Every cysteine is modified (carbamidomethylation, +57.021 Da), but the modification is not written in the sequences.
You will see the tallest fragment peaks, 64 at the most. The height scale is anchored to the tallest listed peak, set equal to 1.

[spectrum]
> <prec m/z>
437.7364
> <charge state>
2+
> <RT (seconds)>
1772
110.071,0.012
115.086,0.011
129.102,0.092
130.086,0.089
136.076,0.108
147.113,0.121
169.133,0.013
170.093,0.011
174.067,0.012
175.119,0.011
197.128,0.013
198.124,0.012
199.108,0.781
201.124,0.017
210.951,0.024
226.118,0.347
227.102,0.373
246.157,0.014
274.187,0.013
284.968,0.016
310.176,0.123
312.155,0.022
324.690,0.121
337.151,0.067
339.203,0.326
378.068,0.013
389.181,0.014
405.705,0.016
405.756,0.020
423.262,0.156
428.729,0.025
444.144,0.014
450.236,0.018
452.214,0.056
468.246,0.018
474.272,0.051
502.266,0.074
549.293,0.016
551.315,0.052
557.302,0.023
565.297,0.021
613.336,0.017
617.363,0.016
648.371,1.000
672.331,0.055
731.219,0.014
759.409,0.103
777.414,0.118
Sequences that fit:
* PEPQIYK | 99%
PTMs: none
Molecular formula: C41H63N9O12
Monoisotopic mass: 873.4596 Da
Matched intensity: 88%
Protein: Bifunctional epoxide hydrolase 2 (EPHX2, P34913)
Location: 161-167
Organism: Homo sapiens
Annotated peaks:
ion	m/z
y5	648.371
a2	199.108
b2	227.102
int PQ	226.118
int PQI	339.203
y3	423.262
y2	310.176
y1	147.113
y5^2	324.690
y6	777.414
immonium Y	136.076
y6-18	759.409
y1-18	129.102
y1-17	130.086
int PQIY	502.266
b4	452.214
y4	551.315
precursor-18^2	428.729
b5	565.297
int EPQI	468.246
int PQ-28	198.124

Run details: In terms of species, the sample is from Homo sapiens. Proteolysis was carried out with trypsin. For these spectra the fragmentation method was HCD.